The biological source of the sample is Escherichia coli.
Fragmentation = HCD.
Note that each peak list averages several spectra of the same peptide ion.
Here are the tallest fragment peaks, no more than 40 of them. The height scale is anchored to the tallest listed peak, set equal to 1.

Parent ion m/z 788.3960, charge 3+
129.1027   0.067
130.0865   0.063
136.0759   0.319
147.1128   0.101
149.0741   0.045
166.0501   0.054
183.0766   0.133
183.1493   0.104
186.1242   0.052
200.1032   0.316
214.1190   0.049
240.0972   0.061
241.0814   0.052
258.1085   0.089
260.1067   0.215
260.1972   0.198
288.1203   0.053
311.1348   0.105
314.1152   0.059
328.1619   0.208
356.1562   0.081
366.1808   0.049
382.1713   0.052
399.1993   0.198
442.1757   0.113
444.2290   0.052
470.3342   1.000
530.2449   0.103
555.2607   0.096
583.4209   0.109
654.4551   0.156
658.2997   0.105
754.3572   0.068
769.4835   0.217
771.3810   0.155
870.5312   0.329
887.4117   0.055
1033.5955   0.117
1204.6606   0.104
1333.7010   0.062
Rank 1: AQQAMQLMQEGNYTDALPLLK 0.99
Formula: C102H167N27O33S2; Share of listed intensity explained: 85%; Bond coverage: 16 of 20
What each peak is: 470.3342 = y4 | 870.5312 = y8 | 136.0759 = Imm-Y | 200.1032 = b2 | 769.4835 = y7 | 260.1067 = int. MQ | 328.1619 = b3 | 260.1972 = y2 | 399.1993 = b4 | 654.4551 = y6 | 771.3810 = b7 | 183.0766 = b2-NH3 | 1033.5955 = y9 | 583.4209 = y5 | 311.1348 = b3-NH3 | 658.2997 = b6 | 1204.6606 = y11 | 530.2449 = b5 | 147.1128 = y1 | 258.1085 = int. QE | 754.3572 = b7-NH3 | 129.1027 = y1-H2O | 130.0865 = y1-NH3 | 1333.7010 = y12 | 240.0972 = int. QE-H2O | 288.1203 = int. TDA | 382.1713 = b4-NH3 | 444.2290 = int. AMQL